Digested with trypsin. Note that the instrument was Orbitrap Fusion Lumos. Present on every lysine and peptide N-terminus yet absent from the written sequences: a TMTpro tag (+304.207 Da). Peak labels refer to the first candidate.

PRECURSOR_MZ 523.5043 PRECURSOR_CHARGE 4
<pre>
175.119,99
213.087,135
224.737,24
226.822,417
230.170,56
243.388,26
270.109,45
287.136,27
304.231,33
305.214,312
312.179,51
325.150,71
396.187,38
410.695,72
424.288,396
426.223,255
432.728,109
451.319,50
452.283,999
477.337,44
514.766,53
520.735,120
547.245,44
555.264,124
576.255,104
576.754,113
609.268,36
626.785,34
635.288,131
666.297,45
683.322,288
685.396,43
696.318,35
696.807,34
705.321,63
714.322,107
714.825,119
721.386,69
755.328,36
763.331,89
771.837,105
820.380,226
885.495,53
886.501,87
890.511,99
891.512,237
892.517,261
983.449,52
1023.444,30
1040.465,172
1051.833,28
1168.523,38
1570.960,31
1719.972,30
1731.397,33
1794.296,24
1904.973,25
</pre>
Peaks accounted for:
175.119: y1 +R
312.179: y2 +H
426.223: y3 +N
555.264: y4 +E
683.322: y5 +Q
820.380: y6 +H
410.695: y6 2+
983.449: y7 +Y
1040.465: y8 +G
520.735: y8 2+
1168.523: y9 +Q
635.288: y10 2+ +T
714.322: y12 2+ +GT
771.837: y13 2+ +N(deam)
547.245: y14 3+ +P
452.283: b1 +F
721.386: b4 +PN(deam)G
666.297: y5-NH3
1023.444: y8-NH3
576.255: y9-NH3 2+
626.785: y10-NH3 2+
705.321: y12-H2O 2+
763.331: y13-NH3 2+
424.288: a1
213.087: int. PN(deam)
270.109: int. PN(deam)G
287.136: int. TQG
305.214: cleaved tag
576.754: y9-NH3 2+ M+1
714.825: y12 2+ M+1
Peptide candidates:
* FPN(deam)GTTQGYHQENHR | near certain
Mods: deamidation on N3
Calculated mass: 2089.9891 Da
Intensity explained: 69%
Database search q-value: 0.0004
Source protein: PLD phosphodiesterase domain-containing protein (Bd3603, Q6MHE6)
Location: 571-585
Order not fixed by the main ion series: none